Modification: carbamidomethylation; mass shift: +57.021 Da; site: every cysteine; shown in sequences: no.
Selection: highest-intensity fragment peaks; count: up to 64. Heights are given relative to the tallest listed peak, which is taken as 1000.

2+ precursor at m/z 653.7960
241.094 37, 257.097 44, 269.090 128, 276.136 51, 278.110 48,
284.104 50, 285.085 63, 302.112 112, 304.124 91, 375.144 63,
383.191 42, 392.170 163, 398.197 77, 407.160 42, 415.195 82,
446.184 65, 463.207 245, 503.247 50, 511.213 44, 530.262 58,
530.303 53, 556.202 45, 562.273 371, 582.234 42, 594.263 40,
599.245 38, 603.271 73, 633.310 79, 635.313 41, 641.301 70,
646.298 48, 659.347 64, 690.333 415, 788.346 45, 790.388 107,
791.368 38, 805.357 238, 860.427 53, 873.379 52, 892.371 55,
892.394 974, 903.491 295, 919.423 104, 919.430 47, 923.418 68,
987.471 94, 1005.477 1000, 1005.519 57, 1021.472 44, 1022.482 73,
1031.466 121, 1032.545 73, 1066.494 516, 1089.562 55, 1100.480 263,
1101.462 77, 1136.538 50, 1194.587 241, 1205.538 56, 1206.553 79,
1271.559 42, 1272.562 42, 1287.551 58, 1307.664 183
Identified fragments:
ion	m/z
b2-18	284.104
b2	302.112
b3	415.195
y8^2	503.247
y7	892.394
y8-18	987.471
y8	1005.477
Possible identities:
#1 WDLVCDNAWK, probable
Monoisotopic mass: 1305.5812 Da
Precursor error: -2.9 ppm
Organism: Homo sapiens

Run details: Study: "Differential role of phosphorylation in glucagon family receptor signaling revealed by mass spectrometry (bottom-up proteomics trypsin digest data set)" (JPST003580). Material from Homo sapiens was analysed. The protein sample was treated with trypsin for digestion.